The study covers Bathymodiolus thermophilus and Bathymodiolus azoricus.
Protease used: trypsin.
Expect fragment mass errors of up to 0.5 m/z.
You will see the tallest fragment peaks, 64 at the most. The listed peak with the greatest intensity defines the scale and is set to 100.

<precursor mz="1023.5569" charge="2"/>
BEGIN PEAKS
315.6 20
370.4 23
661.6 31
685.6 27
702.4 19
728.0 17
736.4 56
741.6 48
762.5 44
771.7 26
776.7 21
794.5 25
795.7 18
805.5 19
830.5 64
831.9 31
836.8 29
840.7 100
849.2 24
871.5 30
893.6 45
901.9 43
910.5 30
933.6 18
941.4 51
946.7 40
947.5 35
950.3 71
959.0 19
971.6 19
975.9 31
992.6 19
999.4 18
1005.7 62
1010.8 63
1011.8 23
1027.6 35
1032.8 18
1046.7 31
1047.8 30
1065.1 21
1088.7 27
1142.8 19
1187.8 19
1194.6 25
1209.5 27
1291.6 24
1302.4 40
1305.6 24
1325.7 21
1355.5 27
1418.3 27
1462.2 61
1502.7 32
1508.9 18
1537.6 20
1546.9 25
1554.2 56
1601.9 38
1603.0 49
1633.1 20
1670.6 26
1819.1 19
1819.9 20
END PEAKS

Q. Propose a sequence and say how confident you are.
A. VKGETLLVMSESDIVAIIE (very high)

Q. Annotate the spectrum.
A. y12 1305.6, y15 +TLL 1633.1, y17 +GE 1819.1, b7 741.6, b8 +V 840.7, b9 +M 971.6, b11 +SE 1187.8, b14 +SDI 1502.7, b15 +V 1601.9, b17++ +AI 893.6, b18++ +I 950.3, y17 isotope 1819.9

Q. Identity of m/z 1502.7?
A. The ion b14 gives the peak at m/z 1502.7; it corresponds to the first 14 residues (VKGETLLVMSESDI), charge 1+.

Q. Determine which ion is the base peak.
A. Peak at m/z 840.7, assigned b8: the first 8 residues (VKGETLLV), charge 1+.

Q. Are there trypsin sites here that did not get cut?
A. The chain stayed uncut after K2, which makes 1.

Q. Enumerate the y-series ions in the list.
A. y12, y15 and y17.